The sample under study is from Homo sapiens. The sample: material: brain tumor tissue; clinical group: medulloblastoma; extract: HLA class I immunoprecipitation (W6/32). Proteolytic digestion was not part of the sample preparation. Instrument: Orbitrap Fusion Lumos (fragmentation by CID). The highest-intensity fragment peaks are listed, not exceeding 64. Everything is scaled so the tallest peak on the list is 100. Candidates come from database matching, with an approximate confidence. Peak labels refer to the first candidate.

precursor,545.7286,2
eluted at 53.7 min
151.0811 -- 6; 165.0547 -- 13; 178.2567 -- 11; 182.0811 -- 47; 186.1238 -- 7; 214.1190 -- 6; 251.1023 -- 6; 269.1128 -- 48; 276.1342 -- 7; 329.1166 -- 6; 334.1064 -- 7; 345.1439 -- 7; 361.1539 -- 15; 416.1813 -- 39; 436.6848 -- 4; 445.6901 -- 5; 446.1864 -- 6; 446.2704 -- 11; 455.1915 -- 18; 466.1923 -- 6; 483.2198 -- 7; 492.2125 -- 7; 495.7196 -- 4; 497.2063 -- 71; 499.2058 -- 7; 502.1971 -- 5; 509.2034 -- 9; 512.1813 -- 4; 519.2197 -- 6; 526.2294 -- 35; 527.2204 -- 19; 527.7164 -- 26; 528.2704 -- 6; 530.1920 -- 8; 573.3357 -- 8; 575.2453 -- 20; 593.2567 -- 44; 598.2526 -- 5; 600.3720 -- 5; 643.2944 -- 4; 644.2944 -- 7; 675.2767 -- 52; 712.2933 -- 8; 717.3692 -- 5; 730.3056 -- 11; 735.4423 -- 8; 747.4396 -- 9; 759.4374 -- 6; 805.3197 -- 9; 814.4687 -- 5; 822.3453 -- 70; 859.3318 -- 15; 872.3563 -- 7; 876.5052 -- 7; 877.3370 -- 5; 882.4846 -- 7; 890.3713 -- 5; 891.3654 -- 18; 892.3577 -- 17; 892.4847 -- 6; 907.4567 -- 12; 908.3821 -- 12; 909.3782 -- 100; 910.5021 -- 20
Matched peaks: 182.08 [y1], 186.12 [a2], 214.12 [b2], 251.10 [y2-H2O], 269.11 [y2], 276.13 [int(QF)], 334.11 [int(M(ox)GE)], 361.15 [b3], 416.18 [y3], 483.22 [b5-CH4SO], 492.21 [int(EQFS)], 526.23 [y4-H2O], 530.19 [b5-NH3], 675.28 [b6], 712.29 [y6-H2O], 730.31 [y6], 805.32 [b7-NH3], 822.35 [b7], 859.33 [y7-H2O], 877.34 [y7], 891.37 [b8-H2O], 892.36 [b8-NH3], 909.38 [b8]
Top candidate: NVM(ox)GEQFSY, firm
Modifications: oxidation on M3
Molecular formula: C47H67N11O17S
Matched intensity: 55%
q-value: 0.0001
From protein: V-type proton ATPase subunit S1 (ATP6AP1, Q15904)
Species: Homo sapiens
Observed mass: 1089.443 Da
Order not shown by the fragments: N1-V2, G4-Q6